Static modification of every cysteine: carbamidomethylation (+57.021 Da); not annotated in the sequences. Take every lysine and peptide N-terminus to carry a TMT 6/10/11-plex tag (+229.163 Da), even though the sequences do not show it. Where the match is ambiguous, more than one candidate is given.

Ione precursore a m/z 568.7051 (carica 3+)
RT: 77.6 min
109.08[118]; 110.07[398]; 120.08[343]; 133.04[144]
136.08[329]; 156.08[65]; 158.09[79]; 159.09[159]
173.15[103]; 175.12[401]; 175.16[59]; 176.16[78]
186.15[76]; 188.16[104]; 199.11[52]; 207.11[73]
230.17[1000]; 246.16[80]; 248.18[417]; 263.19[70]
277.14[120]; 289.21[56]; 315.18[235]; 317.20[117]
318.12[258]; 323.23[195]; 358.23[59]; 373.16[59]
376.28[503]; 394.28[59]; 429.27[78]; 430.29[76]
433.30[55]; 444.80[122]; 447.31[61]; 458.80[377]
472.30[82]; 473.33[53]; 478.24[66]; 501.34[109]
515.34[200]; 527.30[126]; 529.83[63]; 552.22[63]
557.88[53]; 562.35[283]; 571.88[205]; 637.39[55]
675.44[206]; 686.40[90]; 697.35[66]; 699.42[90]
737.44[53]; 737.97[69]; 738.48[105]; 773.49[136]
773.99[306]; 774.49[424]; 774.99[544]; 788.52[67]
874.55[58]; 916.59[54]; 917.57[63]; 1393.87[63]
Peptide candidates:
  SLKEILWK - secure
Modifications: only the fixed ones | Calculated monoisotopic mass: 1703.0954 Da | Bonds covered: 7 of 7 | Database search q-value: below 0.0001 | Protein: Death-inducer obliterator 1 (Dido1, Q8C9B9) | Measured neutral mass: 1703.093 Da | Stretches of unproven order: none
Peak labels: y1+ +K 376.28 | y2+ +W 562.35 | y3+ +L 675.44 | y4+ +I 788.52 | y5+ +E 917.57 | b1+ +S 317.20 | b2+ +L 430.29 | b3++ +K 394.28 | b4+ +E 916.59 | b4++ 458.80 | b5++ +I 515.34 | b6++ +L 571.88 | a1+ 289.21 | immonium W 159.09 | whole tag 230.17

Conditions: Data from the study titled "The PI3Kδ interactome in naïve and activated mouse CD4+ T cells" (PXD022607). The analysed material came from Mus musculus. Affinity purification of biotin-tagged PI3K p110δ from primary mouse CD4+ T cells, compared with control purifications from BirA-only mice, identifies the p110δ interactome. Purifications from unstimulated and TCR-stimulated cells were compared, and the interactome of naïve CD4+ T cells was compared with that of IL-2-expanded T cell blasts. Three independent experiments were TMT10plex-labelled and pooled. Recorded for this sample: material: CD4+ T cell blasts; extract: streptavidin affinity purification; mixed: p110δ-AviTag vs control pull-down, unstimulated vs TCR-stimulated. Proteins were proteolysed with trypsin. Data were collected with HCD fragmentation on Q Exactive Plus.